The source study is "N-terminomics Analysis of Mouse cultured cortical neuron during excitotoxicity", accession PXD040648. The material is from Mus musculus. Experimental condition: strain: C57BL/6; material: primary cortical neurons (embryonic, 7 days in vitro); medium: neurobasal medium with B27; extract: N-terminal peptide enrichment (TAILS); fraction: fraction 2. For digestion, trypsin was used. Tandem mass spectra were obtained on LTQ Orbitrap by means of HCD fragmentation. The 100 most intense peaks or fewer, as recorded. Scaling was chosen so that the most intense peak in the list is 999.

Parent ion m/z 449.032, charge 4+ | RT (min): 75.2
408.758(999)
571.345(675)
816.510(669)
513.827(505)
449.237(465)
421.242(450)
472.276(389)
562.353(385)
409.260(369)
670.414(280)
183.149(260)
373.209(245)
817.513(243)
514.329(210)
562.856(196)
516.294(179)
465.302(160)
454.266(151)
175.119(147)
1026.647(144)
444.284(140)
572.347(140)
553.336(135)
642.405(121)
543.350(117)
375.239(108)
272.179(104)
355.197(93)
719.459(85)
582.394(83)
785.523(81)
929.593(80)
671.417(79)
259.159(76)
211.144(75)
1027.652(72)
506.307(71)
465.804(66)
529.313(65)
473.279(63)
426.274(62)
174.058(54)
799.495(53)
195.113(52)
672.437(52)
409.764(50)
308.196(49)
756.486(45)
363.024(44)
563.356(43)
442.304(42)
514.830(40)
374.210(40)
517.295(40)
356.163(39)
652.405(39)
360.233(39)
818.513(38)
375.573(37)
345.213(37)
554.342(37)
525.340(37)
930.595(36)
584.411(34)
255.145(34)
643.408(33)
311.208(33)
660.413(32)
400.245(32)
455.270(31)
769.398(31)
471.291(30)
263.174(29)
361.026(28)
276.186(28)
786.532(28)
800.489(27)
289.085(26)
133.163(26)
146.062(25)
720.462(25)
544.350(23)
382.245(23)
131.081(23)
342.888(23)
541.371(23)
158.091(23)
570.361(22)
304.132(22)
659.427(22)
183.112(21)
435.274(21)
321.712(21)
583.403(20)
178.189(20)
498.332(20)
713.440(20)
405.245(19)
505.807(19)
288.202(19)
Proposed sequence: ESK[Dimethyl]VVVPPLPGK[Dimethyl]AFLR
Reliability: 85%
PTMs: dimethylation on K3 and dimethylation on K12; Formula: C86H145N21O20; Monoisotopic mass: 1792.0975 Da; Share of listed intensity explained: 76%; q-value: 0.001; Organism: Mus musculus; Order taken from the database: E1-K3, G11-K12
Explained peaks:
- 158.091: y(1)-NH3
- 175.119: y(1)
- 183.149: internal-PL-CO
- 195.113: internal-PP
- 211.144: internal-PL
- 288.202: y(2)
- 308.196: internal-PPL
- 311.208: internal-PGK[Dimethyl]
- 342.888: y(9) 3+
- 345.213: a(3)
- 355.197: b(3)-H2O
- 360.233: y(6) 2+
- 373.209: b(3)
- 374.210: b(3) M+1
- 375.239: y(10) 3+
- 375.573: y(10) 3+ M+1
- 382.245: internal-PGK[Dimethyl]A
- 400.245: y(7)-NH3 2+
- 408.758: y(7) 2+
- 409.260: y(7) 2+ M+1
- 409.764: y(7) 2+ M+2
- 435.274: y(3)
- 442.304: internal-SK[Dimethyl]VV
- 444.284: a(4)
- 454.266: b(4)-H2O
- 455.270: b(4)-H2O M+1
- 465.302: y(8) 2+
- 465.804: y(8) 2+ M+1
- 472.276: b(4)
- 473.279: b(4) M+1
- 506.307: y(4)
- 513.827: y(9) 2+
- 514.329: y(9) 2+ M+1
- 514.830: y(9) 2+ M+2
- 529.313: internal-PGK[Dimethyl]AF
- 543.350: a(5)
- 544.350: a(5) M+1
- 553.336: b(5)-H2O
- 554.342: b(5)-H2O M+1
- 562.353: y(10) 2+
- 562.856: y(10) 2+ M+1
- 563.356: y(10) 2+ M+2
- 571.345: b(5)
- 572.347: b(5) M+1
- 652.405: b(6)-H2O
- 670.414: b(6)
- 671.417: b(6) M+1
- 719.459: y(6)
- 720.462: y(6) M+1
- 816.510: y(7)
- 817.513: y(7) M+1
- 818.513: y(7) M+2
- 929.593: y(8)
- 930.595: y(8) M+1
- 1026.647: y(9)
- 1027.652: y(9) M+1